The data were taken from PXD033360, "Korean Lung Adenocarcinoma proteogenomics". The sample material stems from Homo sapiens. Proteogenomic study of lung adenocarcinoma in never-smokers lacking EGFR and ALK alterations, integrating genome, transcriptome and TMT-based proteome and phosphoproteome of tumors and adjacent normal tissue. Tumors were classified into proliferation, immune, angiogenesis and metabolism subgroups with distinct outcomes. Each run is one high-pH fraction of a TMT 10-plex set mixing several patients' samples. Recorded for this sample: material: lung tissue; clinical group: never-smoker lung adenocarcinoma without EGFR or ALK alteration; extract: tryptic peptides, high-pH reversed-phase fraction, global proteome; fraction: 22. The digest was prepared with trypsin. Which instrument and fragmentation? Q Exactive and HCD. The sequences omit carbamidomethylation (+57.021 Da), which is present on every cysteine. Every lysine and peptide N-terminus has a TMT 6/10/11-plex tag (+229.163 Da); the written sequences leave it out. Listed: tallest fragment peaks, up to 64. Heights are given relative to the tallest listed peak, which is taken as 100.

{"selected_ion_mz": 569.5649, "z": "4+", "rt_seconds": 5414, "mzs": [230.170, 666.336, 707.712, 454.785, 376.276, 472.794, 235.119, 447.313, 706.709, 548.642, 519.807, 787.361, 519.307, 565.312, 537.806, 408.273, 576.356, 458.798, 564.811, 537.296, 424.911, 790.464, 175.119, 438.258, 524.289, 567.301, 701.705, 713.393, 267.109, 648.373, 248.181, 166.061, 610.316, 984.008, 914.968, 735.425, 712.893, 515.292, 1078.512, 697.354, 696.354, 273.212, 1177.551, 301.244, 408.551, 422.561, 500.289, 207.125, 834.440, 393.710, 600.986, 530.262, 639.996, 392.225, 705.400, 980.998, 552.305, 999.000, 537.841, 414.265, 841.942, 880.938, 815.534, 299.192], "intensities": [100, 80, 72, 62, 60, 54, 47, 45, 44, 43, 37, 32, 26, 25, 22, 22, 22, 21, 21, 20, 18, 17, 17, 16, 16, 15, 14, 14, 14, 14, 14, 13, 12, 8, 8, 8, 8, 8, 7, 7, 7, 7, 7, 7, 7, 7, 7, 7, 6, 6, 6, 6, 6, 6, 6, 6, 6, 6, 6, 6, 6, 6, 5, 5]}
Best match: VKEEPRDEEEEAK
How sure: 99%
Modified residues: only the fixed ones; Formula: C89[13C]12H166N21[15N]3O34; Calculated monoisotopic mass: 2274.2312 Da; Precursor error: -0.3 ppm; Intensity explained: 43%; Bond coverage: 9 of 12; Protein's organism: Homo sapiens
Identified fragments: 230.170: cleaved tag; 301.244: a1; 376.276: y1; 408.273: b3++; 438.258: b7+++; 447.313: y2; 472.794: b4++; 524.289: b9+++; 565.312: precursor-NH3++++; 567.301: b10+++; 576.356: y3; 610.316: b11+++; 648.373: b7-NH3++; 666.336: y9++; 705.400: y4; 712.893: b8-NH3++; 815.534: b3; 834.440: y5; 841.942: b10-NH3++; 914.968: b11++; 1078.512: y7